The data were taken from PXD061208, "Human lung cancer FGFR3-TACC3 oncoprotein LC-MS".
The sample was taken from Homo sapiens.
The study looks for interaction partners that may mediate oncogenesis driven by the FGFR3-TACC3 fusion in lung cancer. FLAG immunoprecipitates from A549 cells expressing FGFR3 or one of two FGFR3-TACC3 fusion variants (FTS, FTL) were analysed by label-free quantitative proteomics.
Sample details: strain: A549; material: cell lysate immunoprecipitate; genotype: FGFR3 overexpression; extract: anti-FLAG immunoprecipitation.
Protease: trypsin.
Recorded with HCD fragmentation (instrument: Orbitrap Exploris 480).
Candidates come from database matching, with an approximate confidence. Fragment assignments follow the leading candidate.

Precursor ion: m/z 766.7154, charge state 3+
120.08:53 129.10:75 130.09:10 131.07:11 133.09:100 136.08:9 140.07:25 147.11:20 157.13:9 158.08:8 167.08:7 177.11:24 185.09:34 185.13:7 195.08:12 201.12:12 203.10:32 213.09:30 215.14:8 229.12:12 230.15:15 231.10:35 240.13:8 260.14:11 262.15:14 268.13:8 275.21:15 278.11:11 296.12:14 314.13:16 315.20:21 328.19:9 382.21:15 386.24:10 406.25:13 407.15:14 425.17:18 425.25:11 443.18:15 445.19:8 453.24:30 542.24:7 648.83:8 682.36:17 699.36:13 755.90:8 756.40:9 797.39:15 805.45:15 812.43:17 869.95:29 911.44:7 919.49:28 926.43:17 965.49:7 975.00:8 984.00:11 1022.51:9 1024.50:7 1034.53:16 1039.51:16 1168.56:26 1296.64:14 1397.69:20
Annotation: [(147.11, "y1"), (275.21, "y2"), (406.25, "y3"), (682.36, "y5"), (797.39, "y6"), (926.43, "y7"), (1039.51, "y8"), (1168.56, "y9"), (1296.64, "y10"), (648.83, "y10++"), (1397.69, "y11"), (699.36, "y11++"), (755.90, "y12++"), (812.43, "y13++"), (869.95, "y14++"), (919.49, "y15++"), (984.00, "y16++"), (1034.53, "y17++"), (231.10, "b2"), (129.10, "y1-H2O"), (130.09, "y1-NH3"), (975.00, "y16-H2O++"), (213.09, "b2-H2O"), (314.13, "b3-H2O"), (443.18, "b4-H2O"), (542.24, "b5-H2O"), (203.10, "a2"), (201.12, "internal-EV-CO"), (215.14, "internal-LT"), (229.12, "internal-EV"), (230.15, "internal-TK"), (260.14, "internal-MK"), (328.19, "internal-VDL"), (445.19, "internal-TEVD"), (120.08, "immonium F"), (756.40, "y12++ isotope")]
Best candidate: ETTEVDLLTKELEDFEMKK 99%
Modifications: none
Chemical formula: C100H164N22O37S
Monoisotopic mass: 2297.1348 Da
Share of listed intensity explained: 59%
Bond coverage: 16 of 18
Precursor neutral mass: 2297.124 Da